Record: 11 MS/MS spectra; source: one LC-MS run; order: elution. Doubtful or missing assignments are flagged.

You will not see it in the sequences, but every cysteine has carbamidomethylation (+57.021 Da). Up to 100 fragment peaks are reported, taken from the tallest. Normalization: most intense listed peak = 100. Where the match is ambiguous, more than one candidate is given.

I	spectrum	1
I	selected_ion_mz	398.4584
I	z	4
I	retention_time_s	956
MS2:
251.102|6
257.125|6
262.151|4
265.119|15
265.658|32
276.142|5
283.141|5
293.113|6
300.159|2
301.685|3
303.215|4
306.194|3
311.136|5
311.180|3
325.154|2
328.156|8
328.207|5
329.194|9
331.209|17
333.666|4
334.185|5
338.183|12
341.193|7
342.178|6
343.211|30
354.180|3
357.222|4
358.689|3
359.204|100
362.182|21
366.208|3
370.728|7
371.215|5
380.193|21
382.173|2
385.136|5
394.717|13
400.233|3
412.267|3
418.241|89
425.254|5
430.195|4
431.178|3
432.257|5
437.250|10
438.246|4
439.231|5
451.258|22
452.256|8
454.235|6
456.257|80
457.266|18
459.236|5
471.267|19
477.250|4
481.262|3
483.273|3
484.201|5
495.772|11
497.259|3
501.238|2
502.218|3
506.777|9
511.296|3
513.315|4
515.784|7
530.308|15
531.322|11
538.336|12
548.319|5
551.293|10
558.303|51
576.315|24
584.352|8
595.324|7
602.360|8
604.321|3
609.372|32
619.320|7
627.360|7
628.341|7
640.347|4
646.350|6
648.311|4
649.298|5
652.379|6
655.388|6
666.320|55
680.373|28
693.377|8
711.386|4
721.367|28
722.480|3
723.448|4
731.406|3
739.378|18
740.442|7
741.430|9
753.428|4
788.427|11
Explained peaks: y3 +HKK (412.267); y4 +T (513.315); y5 +N (627.360); y6 +I (740.442); y6++ (370.728); y7++ +Y (452.256); y8++ +S (495.772); y13+++ (497.259); b4 (431.178); b5 +A (502.218); b5-H2O (484.201)
Candidate: TVN(+0.98)DAVSYINTHKK, 85%
Molecular formula: C69H111N19O24 | Theoretical neutral mass: 1589.8049 Da | Share of listed intensity explained: 5% | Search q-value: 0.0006 | Protein: Acyl carrier protein (acpP, Q1D342) | Protein's organism: Myxococcus xanthus

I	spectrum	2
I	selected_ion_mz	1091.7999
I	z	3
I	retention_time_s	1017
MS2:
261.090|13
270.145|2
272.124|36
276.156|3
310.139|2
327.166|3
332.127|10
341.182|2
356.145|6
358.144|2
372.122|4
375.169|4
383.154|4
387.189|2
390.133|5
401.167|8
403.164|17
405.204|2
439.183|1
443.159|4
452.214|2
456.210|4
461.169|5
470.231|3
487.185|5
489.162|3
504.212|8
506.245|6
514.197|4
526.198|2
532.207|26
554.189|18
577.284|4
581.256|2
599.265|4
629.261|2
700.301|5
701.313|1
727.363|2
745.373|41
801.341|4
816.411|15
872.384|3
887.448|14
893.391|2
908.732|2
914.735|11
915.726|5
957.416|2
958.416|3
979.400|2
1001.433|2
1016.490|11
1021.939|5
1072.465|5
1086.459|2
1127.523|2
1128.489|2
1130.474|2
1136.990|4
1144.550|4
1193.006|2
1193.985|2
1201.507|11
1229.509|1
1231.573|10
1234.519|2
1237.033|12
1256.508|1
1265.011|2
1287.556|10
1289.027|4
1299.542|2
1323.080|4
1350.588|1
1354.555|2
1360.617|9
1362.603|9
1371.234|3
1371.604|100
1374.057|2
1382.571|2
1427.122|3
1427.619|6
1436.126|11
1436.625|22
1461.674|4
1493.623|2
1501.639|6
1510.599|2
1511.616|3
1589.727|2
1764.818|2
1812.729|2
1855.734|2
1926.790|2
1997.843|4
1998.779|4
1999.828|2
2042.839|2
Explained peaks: y2 +EK (276.156); y3 +E (405.204); y4 +T (506.245); y5 +A (577.284); y7 +PA (745.373); y8 +A (816.411); y9 +A (887.448); y10 +E (1016.490); y11 +Q (1144.550); y12 +S (1231.573); y13 +E (1360.617); y14 +T (1461.674); y16 +GA (1589.727); y21++ (1021.939); y22++ +T (1072.465); y23++ +E (1136.990); y24++ +E (1201.507); y25++ +A (1237.033); y26++ +T (1287.556); y27++ +A (1323.080); y28++ +P (1371.604); y29++ +E (1436.126); y30++ +M (1501.639); b3 +AAE (272.124); b4 +M (403.164); b5 +E (532.207); b6 +P (629.261); b7 +A (700.301); b8 +T (801.341); b9 +A (872.384); b10 +E (1001.433); b11 +E (1130.474); b15 (1510.599); b19 (1812.729); b21 +TE (2042.839); y3-H2O (387.189); y7-H2O (727.363); y11-NH3 (1127.523); y23-NH3++ (1128.489); y24-NH3++ (1193.006); y28-H2O++ (1362.603); y29-H2O++ (1427.122); y29-NH3++ (1427.619); b5-H2O (514.197); a4 (375.169); a5 (504.212); internal-EM (261.090); internal-PAT (270.145); internal-AEM (332.127); internal-PATA (341.182); internal-MEP (358.144); internal-EME-H2O (372.122); internal-EME (390.133); internal-AEME (461.169); internal-EMEP (487.185); internal-PATAEE (599.265); y29++ 13C (1436.625)
Candidate: AAEMEPATAEETGAESSGATESQEAAPAATEEK plus a sodium ion in place of a proton (+21.982 Da), site not determined, 90%
Protein: Lipoprotein (MXAN_4956, Q1D2L1) | Protein's organism: Myxococcus xanthus

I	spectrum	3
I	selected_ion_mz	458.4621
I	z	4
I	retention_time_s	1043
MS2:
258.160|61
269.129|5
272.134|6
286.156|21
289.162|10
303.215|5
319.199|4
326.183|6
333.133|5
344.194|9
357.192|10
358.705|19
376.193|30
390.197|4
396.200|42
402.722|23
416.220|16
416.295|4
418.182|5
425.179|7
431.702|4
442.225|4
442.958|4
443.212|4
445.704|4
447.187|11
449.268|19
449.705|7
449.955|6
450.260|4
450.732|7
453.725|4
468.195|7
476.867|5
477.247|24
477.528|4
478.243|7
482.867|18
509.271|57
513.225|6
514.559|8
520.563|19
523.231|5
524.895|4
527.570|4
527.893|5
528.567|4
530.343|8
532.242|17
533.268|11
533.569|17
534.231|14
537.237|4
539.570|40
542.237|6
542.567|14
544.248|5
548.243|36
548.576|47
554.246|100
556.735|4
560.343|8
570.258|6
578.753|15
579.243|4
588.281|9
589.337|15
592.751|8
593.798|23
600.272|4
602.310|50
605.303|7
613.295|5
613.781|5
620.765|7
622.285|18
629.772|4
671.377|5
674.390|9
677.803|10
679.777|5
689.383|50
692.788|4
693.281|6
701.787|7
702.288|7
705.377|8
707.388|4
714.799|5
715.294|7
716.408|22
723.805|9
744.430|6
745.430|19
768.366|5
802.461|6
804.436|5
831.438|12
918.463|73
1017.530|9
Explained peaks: y2 +NR (289.162); y3 +S (376.193); y4 +T (477.247); y5 +Q (605.303); y6 +Y (768.366); y10++ (629.772); y12++ +ST (723.805); y12+++ (482.867); y13+++ +I (520.563); y14+++ +T (554.246); b10++ (532.242); b11++ +Y (613.781); b12++ +Q (677.803); y2-NH3 (272.134); y5-NH3 (588.281); y10-H2O++ (620.765); y12-H2O++ (714.799); y12-NH3++ (715.294); b10-H2O++ (523.231)
Candidate: GITISTSHVEYQTSNR, carrying a calcium ion in place of two protons (+37.947 Da) at an undetermined site, 90%

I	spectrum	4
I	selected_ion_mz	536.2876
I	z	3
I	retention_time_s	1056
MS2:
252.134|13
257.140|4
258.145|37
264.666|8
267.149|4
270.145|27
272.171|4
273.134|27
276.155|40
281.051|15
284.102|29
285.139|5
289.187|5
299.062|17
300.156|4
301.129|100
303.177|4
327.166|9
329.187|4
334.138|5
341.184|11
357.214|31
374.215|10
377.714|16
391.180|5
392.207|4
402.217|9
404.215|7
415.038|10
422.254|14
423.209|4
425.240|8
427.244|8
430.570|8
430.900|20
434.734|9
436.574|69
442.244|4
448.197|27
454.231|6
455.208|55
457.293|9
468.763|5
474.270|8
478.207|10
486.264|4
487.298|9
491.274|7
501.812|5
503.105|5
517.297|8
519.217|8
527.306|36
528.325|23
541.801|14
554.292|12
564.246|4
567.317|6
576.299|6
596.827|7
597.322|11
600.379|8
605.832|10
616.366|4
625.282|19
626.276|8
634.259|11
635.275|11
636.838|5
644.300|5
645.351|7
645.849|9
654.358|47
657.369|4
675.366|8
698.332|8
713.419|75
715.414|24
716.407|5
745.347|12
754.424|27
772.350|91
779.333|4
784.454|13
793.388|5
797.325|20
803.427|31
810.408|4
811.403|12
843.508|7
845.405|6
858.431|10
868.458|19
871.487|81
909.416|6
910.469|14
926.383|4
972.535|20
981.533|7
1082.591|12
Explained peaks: y4 (457.293); y5 +A (528.325); y5++ (264.666); y6 +E (657.369); y6++ (329.187); y7 +P (754.424); y7++ (377.714); y8 +N (868.458); y8++ (434.734); y9 +I (981.533); y9++ (491.274); y10 +T (1082.591); y10++ (541.801); y11++ +Q (605.832); y12++ +P (654.358); y12+++ (436.574); y13+++ +L (474.270); b3 +ADL (300.156); y11-H2O++ (596.827); y11-NH3++ (597.322); y12-H2O++ (645.351); y12-NH3++ (645.849)
Candidate: ADLPQTINPEAGPKR, 99%
Molecular formula: C69H115N21O23 | Theoretical neutral mass: 1605.8475 Da | Share of listed intensity explained: 21% | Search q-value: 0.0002 | Protein: Uncharacterized protein (MXAN_4033, Q1D561) | Protein's organism: Myxococcus xanthus | Termini: one end was not made by the enzyme

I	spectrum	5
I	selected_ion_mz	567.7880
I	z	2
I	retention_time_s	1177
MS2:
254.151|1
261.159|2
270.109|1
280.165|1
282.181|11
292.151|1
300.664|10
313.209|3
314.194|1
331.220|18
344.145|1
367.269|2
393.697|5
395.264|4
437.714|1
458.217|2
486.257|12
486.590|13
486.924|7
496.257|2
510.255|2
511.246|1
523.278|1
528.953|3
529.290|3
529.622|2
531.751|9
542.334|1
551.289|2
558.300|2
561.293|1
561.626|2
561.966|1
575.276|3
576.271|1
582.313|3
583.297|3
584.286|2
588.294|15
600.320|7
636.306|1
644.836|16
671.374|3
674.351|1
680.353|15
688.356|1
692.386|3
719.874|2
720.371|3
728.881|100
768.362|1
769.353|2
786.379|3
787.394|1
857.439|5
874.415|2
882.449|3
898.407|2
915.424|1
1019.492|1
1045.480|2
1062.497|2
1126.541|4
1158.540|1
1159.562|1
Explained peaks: y6 (551.289); y7 +H (688.356); y9 +DA (874.415); y9++ (437.714); y10++ +F (511.246); b2 +LF (261.159); b5 +DAH (584.286); b9 (882.449); b10 +H (1019.492); b10++ (510.255)
Candidate: LFDAHGLGAHP, 75%

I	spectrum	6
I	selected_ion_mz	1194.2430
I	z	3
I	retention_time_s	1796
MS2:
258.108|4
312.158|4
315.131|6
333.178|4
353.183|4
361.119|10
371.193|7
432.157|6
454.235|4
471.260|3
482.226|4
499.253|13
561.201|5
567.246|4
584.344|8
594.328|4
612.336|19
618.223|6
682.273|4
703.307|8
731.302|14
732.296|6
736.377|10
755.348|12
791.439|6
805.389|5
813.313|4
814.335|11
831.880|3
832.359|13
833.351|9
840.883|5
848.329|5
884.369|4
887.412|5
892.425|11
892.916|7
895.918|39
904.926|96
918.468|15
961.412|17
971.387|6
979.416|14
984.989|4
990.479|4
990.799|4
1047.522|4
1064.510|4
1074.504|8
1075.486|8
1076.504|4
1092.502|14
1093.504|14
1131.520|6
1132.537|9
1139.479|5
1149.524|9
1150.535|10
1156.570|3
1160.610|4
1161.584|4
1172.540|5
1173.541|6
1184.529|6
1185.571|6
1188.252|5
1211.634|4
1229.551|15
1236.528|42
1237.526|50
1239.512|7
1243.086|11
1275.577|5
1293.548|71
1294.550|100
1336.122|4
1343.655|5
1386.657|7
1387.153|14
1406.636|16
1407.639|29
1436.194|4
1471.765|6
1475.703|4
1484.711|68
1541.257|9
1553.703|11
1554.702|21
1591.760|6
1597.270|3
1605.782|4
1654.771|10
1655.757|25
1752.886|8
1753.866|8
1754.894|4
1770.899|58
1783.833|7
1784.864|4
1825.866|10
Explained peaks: y7 (791.439); y10 +KYE (1211.634); y16 (1783.833); y16++ (892.425); y18++ +GK (984.989); y23++ (1243.086); y24++ +W (1336.122); y25++ +T (1386.657); y26++ +V (1436.194); y27++ +P (1484.711); y28++ +L (1541.257); b4 (371.193); b5 +Q (499.253); b6 +L (612.336); y27-H2O++ (1475.703); b4-H2O (353.183); b5-NH3 (482.226); b6-H2O (594.328); a5 (471.260); a6 (584.344); precursor-NH3+++ (1188.252); y25++ 13C (1387.153)
Candidate: LAGEQLPVTWGGESWGKPGESSDKYEPESAFIK at M+1, 90%
Molecular formula: C162H239N39O53 | Theoretical neutral mass: 3578.7205 Da | Share of listed intensity explained: 18% | Protein: DUF2169 domain-containing protein (MXAN_7132, Q1CWH8) | Protein's organism: Myxococcus xanthus

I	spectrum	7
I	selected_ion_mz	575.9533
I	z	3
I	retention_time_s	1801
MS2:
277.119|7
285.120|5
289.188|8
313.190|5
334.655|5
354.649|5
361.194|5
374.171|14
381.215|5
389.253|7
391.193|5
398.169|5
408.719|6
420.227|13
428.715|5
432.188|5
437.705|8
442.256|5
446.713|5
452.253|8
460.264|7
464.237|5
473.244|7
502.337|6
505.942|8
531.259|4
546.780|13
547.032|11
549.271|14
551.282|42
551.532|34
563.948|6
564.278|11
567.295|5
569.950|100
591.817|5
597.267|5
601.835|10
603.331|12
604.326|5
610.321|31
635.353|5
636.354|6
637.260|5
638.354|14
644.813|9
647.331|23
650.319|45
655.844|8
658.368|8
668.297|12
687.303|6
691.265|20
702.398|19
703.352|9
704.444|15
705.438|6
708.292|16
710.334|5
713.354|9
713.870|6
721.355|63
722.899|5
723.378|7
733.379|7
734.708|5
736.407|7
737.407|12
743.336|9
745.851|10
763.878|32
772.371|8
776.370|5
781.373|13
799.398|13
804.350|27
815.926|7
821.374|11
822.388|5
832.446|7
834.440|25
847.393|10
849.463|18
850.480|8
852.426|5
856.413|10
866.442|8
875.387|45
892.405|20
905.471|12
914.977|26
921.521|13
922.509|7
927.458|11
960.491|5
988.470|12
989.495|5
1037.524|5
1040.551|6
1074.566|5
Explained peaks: -
Candidate: no peptide assigned

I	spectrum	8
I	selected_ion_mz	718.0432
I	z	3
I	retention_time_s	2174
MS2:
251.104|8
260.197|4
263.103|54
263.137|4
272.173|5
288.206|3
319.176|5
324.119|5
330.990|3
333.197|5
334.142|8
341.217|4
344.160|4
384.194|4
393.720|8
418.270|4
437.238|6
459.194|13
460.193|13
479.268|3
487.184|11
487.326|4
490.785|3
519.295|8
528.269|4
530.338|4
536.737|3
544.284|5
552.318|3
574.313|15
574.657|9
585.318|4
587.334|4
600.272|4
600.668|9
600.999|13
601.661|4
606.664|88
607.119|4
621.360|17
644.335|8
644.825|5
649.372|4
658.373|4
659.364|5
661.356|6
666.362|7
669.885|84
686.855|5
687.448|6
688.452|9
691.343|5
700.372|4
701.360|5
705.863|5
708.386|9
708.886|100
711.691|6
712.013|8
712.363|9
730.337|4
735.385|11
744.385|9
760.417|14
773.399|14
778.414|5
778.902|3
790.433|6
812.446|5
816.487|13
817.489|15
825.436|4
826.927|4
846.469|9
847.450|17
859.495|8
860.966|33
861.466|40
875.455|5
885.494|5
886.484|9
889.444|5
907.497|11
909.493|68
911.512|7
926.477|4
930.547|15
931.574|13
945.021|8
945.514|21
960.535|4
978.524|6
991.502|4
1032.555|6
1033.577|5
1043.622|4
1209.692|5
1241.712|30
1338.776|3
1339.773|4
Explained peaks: y4 (418.270); y8 (846.469); y9 +V (945.514); y10 +S (1032.555); y11++ +H (585.318); y16++ (812.446); y17++ +P (860.966); y18++ +P (909.493); y18+++ (606.664); y19++ +A (945.021); b2 +DF (263.103); b3 +A (334.142); y13-H2O++ (661.356); b13-H2O++ (644.335); b13-NH3++ (644.825); precursor-H2O+++ (711.691); internal-PPGVQ (479.268); internal-PGVQVA (552.318); y17++ 13C (861.466)
Candidate: DFAPPGVQVAHSVDEALSLAK at M+1, 80%

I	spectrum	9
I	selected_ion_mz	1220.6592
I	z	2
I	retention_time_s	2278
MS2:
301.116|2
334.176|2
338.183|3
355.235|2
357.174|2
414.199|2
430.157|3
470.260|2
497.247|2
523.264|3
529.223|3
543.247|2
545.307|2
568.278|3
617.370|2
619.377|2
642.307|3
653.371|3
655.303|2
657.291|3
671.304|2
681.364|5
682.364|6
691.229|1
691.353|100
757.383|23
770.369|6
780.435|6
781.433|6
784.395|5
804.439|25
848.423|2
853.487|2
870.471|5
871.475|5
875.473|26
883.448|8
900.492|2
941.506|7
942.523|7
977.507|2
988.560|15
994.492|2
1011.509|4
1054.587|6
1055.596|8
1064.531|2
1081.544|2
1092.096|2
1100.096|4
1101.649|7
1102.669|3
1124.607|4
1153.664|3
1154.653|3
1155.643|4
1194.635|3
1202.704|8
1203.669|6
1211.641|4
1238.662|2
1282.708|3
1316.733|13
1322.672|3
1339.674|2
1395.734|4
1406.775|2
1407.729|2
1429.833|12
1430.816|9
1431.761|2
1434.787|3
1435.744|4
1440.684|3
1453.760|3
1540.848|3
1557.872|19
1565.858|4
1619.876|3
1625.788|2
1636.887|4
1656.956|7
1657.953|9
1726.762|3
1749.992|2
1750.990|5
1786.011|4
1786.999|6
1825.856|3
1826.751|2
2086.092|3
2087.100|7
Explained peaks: y2 +YR (338.183); y4 +GQ (523.264); y6 +PA (691.353); y7 +L (804.439); y8 +A (875.473); y9 +L (988.560); y10 +L (1101.649); y11 +T (1202.704); y12 +N (1316.733); y13 +L (1429.833); y14 +Q (1557.872); y15 +V (1656.956); y16 +E (1786.011); y19 +N(+0.98)GQ (2086.092); y20++ +L (1100.096); b3 +IQL (355.235); b4 +N(+0.98) (470.260); b7 +GQE (784.395); b8 +V (883.448); b9 +Q (1011.509); b10 +L (1124.607); b11 +N (1238.662); b12 +T (1339.674); b14 +LL (1565.858); b15 +A (1636.887); b16 +L (1749.992); y14-NH3 (1540.848); y18-NH3++ (977.507); b9-NH3 (994.492); b12-NH3 (1322.672); b13-H2O (1434.787); b13-NH3 (1435.744); b15-NH3 (1619.876); precursor-H2O++ (1211.641); internal-N(+0.98)GQ (301.116); internal-QLN(+0.98)G (414.199); internal-N(+0.98)GQE (430.157); y15 13C (1657.953); y19 13C (2087.100)
Candidate: IQLN(+0.98)GQEVQLNTLLALPAGQYR, 98%
Molecular formula: C108H178N30O34 | Theoretical neutral mass: 2439.3122 Da | Share of listed intensity explained: 61% | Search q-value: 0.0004 | Protein: Serine/threonine protein kinase (MXAN_4700, Q1D3A7) | Protein's organism: Myxococcus xanthus

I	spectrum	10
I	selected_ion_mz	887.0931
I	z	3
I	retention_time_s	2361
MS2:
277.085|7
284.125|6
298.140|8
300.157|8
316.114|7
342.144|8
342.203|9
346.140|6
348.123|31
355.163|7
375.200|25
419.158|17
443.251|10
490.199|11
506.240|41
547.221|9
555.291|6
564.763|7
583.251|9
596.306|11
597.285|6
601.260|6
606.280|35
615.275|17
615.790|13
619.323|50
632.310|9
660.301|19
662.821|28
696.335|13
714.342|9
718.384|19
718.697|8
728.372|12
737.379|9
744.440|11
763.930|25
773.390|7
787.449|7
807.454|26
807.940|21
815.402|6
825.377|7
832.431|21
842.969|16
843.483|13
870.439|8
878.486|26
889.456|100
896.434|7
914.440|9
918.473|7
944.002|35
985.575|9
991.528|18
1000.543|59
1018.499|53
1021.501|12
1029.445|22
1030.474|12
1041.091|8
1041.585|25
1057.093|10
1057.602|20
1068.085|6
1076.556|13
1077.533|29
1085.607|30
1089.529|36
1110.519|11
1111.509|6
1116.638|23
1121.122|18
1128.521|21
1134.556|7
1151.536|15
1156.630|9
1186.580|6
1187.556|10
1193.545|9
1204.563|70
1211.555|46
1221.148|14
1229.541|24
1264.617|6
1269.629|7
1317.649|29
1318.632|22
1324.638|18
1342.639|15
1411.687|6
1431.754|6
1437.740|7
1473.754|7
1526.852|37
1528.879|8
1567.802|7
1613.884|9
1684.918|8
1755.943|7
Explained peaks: y3 +EAR (375.200); y4 +M (506.240); y5 +L (619.323); y6 +V (718.384); y7 +N (832.431); y8 +G (889.456); y9 +E (1018.499); y10 +A (1089.529); y11 +D (1204.563); y12 +L (1317.649); b8 (601.260); b9 +I (714.342); b12 +EAD (1029.445); b13 +V (1128.521); b14 +T (1229.541); b15 +L (1342.639); y7-NH3 (815.402); y11-NH3 (1187.556); y19-NH3++ (1021.501); b5-H2O (342.144); b8-H2O (583.251); b9-H2O (696.335); b10-H2O (825.377); b13-H2O (1110.519); b14-H2O (1211.555); b15-H2O (1324.638); b16-H2O (1437.740); internal-LDA (300.157); internal-EAD (316.114); internal-LLD (342.203); internal-TLLD (443.251)
Candidate: GTGSGPGSIEADVTLLDAEGNVLMEAR, 90%
Molecular formula: C110H183N31O43S | Theoretical neutral mass: 2658.2807 Da | Share of listed intensity explained: 42% | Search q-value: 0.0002 | Protein: Polyketide synthase (MXAN_4528, Q1D3S7) | Protein's organism: Myxococcus xanthus | Termini: one end was not made by the enzyme

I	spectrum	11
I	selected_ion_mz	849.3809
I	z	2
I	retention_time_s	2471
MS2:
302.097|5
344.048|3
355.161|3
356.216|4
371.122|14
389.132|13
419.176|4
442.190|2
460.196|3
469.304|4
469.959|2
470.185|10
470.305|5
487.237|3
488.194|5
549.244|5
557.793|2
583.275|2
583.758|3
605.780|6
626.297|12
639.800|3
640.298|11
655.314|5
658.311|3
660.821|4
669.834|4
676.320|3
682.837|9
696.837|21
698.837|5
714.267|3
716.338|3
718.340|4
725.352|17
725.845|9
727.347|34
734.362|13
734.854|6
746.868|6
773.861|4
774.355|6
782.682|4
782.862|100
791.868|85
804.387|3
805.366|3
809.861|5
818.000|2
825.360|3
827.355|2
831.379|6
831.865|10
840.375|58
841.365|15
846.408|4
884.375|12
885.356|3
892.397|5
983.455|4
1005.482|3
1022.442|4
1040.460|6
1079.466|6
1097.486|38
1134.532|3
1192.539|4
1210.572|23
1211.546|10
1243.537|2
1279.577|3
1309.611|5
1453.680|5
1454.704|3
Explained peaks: -
Candidate: unassigned

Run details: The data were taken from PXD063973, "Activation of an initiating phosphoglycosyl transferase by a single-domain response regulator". The sample under study is from Myxococcus xanthus DK 1622. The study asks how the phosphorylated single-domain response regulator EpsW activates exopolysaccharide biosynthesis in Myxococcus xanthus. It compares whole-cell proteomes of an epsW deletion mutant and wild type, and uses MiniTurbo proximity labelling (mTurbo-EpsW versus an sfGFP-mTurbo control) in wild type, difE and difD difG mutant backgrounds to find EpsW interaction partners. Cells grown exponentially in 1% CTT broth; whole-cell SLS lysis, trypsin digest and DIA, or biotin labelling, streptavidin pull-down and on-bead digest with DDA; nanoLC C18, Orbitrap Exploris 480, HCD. Recorded for this sample: strain: DK1622 background; material: cells. The enzyme used for digestion was trypsin. Instrument: Orbitrap Exploris 480; fragmentation: HCD.